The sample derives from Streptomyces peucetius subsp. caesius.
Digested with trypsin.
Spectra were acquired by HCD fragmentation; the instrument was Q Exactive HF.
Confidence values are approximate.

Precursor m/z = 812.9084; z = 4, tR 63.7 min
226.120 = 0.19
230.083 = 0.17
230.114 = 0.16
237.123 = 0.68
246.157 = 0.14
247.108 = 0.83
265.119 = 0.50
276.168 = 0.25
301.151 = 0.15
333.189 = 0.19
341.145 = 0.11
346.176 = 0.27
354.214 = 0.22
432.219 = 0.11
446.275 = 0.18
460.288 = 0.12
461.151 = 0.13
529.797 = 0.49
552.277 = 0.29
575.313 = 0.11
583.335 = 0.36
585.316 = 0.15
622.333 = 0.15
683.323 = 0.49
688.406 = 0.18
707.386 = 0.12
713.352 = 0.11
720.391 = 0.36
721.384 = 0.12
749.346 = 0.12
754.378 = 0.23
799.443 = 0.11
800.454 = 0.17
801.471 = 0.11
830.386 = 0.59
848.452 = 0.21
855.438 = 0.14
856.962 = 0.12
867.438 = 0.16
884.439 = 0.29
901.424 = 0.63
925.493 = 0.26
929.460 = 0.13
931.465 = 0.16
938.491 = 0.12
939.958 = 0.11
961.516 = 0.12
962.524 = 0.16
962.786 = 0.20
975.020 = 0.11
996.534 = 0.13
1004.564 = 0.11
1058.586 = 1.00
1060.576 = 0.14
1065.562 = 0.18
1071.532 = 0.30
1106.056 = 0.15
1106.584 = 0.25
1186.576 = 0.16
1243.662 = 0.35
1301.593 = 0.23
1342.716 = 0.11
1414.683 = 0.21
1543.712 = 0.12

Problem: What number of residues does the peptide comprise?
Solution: Length: 29 residues.

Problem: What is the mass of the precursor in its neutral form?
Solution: In daltons, 3247.604, from (m/z − 1.00728) × 4.

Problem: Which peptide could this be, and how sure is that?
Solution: YTVTDEDTLDFVHDLAAVGQPLQHHLSAR
Match confidence: 99%

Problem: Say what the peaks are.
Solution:
226.12: QP internal
237.12: a2
246.16: y2
247.11: b2-H2O
265.12: b2
333.19: y3
346.18: b3-H2O
446.28: y4
461.15: TDED internal
529.80: y9²⁺
583.34: y5
585.32: y10-NH3²⁺
622.33: y11²⁺
707.39: y13²⁺
720.39: y6
799.44: y15²⁺
848.45: y7
856.96: y16²⁺
925.49: y17²⁺
961.52: y8
975.02: y18²⁺
1058.59: y9
1106.06: y20²⁺
1243.66: y11
1342.72: y12
Looks chimeric with: ASAAELEPQKIDDGLAFMFETR/3 at m/z 813.74, with b3 230.11, y2 276.17, b4 301.15, y4 552.28, y5 683.32, y6 830.39, y7 901.42, y9 1071.53